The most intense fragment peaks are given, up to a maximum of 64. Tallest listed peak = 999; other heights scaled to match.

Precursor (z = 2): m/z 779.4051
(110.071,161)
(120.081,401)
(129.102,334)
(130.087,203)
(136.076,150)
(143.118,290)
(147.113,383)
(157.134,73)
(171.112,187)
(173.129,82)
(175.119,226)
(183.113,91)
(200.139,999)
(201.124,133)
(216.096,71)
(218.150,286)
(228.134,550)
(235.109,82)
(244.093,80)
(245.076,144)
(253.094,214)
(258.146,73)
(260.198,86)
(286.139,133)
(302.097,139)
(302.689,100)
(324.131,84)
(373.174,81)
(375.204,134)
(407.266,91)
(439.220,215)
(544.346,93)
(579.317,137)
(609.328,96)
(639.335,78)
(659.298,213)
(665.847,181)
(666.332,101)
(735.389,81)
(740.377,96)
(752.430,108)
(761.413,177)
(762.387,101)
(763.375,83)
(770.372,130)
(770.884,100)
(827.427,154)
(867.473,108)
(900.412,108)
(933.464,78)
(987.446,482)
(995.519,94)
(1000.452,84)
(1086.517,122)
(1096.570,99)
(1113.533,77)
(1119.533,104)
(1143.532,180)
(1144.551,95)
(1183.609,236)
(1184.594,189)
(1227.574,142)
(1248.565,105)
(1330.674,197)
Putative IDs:
* NIFSTQDHAAAAIAK [confident]
PTMs: none
Chemical formula: C68H108N20O22
Precursor error: +0.6 ppm
Explained intensity: 51%
Cleavages seen: 10 of 14
Measured neutral mass: 1556.796 Da
Residues whose order the peaks leave open: N1-I2, H8-A9
Fragment annotation:
- a2, 200.139
- b2, 228.134
- imm. F, 120.081
- y1, 147.113
- y1-H2O, 129.102
- y2, 218.150
- y12, 1183.609
- internal DH, 253.094
- y1-NH3, 130.087
- y13, 1330.674
- y13++, 665.847
- imm. H, 110.071
- b12, 1227.574
- b3, 375.204
- y2-NH3, 201.124
- y8, 752.430
- y9, 867.473
- p-NH3++, 770.884
- y11, 1096.570
- y10, 995.519
- y6, 544.346
- internal DHA, 324.131
- internal FS, 235.109
- internal QD, 244.093
- internal QD-CO, 216.096

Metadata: Origin (species): Homo sapiens. Sample conditions: strain: OVISE; material: cultured cells; genotype: ARID1A mutant with tet-inducible wild-type ARID1A; treatment: vehicle (DMSO); time: 96 h; medium: RPMI 1640 with 10% fetal calf serum. The peptide ions were fragmented by HCD.